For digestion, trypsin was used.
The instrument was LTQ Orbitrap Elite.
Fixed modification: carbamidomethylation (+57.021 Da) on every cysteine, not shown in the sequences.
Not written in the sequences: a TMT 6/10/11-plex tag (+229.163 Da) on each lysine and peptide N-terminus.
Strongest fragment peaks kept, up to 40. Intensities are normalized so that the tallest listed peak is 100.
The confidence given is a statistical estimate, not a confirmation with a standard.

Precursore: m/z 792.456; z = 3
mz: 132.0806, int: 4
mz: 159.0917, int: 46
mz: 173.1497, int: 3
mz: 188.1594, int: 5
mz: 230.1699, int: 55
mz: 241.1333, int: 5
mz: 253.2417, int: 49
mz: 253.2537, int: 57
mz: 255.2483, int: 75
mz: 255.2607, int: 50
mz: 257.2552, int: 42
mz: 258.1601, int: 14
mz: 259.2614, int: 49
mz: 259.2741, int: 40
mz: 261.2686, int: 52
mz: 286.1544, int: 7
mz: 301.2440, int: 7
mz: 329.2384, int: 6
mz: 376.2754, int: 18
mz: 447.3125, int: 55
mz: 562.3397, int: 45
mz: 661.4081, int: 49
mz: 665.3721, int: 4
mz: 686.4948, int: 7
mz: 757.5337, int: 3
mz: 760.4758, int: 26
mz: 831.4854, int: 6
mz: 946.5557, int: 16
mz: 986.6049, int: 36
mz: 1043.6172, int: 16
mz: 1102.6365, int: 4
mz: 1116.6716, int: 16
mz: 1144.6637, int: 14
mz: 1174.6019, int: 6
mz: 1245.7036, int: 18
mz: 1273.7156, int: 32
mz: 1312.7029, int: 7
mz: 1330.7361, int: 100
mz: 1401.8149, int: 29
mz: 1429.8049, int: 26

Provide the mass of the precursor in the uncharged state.
2374.346 Da, obtained as 3 × (m/z − 1.00728).

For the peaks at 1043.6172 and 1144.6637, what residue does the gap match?
The gap is 101.0465, which matches threonine (T), residue mass 101.0477.

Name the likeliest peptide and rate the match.
#1 VKANDGTEGVWVVDAK, 99%

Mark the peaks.
159.0917 = immonium W; 230.1699 = tag ion; 258.1601 = int(VW-CO); 286.1544 = int(VW); 301.2440 = a1; 329.2384 = b1; 376.2754 = y1; 447.3125 = y2; 562.3397 = y3; 661.4081 = y4; 686.4948 = b2; 757.5337 = b3; 760.4758 = y5; 946.5557 = y6; 986.6049 = b5; 1043.6172 = b6; 1102.6365 = y8; 1116.6716 = a7; 1144.6637 = b7; 1273.7156 = b8; 1330.7361 = b9; 1401.8149 = a10; 1429.8049 = b10